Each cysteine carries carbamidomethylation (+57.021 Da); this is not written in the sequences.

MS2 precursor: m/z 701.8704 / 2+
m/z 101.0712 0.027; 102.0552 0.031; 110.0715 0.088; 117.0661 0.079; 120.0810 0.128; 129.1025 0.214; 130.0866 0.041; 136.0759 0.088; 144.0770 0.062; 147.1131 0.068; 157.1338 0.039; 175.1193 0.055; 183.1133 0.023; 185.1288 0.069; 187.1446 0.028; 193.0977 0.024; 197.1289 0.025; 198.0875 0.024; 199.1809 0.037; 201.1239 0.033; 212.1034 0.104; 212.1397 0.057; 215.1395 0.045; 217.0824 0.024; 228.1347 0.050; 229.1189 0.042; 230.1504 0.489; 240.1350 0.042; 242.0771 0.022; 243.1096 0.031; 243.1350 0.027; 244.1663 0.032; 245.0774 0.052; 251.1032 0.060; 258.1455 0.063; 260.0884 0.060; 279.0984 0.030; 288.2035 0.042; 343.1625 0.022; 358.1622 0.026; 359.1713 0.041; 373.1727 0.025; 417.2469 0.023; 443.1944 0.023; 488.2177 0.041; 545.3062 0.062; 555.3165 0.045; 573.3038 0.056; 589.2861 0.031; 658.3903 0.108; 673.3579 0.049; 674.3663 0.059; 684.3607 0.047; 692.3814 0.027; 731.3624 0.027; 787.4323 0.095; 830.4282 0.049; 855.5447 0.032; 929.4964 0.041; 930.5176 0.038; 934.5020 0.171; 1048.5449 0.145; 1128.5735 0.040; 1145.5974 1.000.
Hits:
1. [+42.0106]-SKW[+15.9949]ILNDALER | very strong
Mods: acetylation on the N-terminus and oxidation on W3 | Theoretical neutral mass: 1401.7252 Da | Mass error: +0.7 ppm | Share of listed intensity explained: 45% | Measured neutral mass: 1401.726 Da
Fragment annotation: 102.06 a1, 157.13 internal-AL-CO, 175.12 y1, 185.13 internal-AL, 215.14 internal-LE-CO, 228.13 internal-LN, 230.15 a2, 240.14 b2-H2O, 243.14 internal-LE, 258.15 b2, 343.16 internal-LND, 417.25 y3, 443.19 b3-NH3, 545.31 a4, 573.30 b4, 1128.57 y9-NH3, 1145.60 y9

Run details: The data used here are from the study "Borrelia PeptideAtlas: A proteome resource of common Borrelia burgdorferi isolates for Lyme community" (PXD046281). Sample: Borreliella burgdorferi. Sample conditions: run type: fraction series; strain: B31-5A4; extract: total proteome, high pH reversed-phase fractionation; fraction: fraction 14.